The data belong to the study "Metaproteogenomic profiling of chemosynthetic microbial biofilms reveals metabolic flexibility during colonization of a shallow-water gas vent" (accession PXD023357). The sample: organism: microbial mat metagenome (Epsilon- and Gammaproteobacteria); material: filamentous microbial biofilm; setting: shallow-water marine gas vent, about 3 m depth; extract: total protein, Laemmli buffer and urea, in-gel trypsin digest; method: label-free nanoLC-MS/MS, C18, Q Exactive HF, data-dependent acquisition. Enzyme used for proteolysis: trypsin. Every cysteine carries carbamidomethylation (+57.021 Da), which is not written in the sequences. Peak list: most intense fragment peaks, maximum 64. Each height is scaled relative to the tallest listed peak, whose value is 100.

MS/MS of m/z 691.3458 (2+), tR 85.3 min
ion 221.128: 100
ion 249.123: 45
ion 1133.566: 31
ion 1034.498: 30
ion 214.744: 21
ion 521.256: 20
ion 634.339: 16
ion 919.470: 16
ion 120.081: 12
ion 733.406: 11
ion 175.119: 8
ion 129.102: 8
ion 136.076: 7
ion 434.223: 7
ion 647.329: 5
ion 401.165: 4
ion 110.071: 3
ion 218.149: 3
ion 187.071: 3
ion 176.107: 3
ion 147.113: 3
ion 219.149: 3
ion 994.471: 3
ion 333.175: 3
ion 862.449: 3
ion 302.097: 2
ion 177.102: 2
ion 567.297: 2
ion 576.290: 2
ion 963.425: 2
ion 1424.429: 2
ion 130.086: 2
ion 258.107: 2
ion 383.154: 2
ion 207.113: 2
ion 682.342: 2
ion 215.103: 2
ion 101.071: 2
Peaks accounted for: {"y1+ +K": 147.113, "y2+ +A": 218.149, "y3+ +D": 333.175, "y4+ +T": 434.223, "y5+ +S": 521.256, "y6+ +L": 634.339, "y7+ +V": 733.406, "y8+ +E": 862.449, "y9+ +G": 919.470, "y10+ +D": 1034.498, "y11+ +V": 1133.566, "b2+ +TF": 249.123, "y1-H2O+": 129.102, "y1-NH3+": 130.086, "a2+": 221.128, "p-H2O++": 682.342, "internal GE": 187.071, "internal VD": 215.103, "internal DGE": 302.097, "internal VDGE": 401.165, "imm(F)": 120.081}
Candidate sequences:
1. TFVDGEVLSTDAK: almost certain
Modifications: none | Monoisotopic mass: 1380.6773 Da | Observed mass: 1380.677 Da | Residues whose order the peaks leave open: T1-F2